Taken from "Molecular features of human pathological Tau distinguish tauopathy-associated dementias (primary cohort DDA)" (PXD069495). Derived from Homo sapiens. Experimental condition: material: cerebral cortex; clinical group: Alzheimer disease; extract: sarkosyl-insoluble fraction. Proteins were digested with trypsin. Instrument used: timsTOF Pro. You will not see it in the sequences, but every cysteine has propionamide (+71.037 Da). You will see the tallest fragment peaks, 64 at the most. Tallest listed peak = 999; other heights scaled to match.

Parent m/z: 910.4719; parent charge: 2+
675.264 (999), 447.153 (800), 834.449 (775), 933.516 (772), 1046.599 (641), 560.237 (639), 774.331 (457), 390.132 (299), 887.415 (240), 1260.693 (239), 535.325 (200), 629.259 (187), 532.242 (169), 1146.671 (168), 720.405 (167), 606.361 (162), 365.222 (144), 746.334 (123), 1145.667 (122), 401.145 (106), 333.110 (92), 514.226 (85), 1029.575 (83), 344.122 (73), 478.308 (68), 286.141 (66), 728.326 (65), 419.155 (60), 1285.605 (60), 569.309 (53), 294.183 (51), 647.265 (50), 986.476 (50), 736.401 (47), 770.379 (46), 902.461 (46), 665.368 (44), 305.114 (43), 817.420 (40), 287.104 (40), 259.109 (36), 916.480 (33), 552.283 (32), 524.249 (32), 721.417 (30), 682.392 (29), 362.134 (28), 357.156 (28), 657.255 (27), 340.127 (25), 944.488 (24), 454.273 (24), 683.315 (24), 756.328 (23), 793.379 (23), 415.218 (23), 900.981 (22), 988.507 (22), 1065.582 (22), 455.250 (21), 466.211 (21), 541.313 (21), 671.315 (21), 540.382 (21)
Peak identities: none made
Rank 1: unknown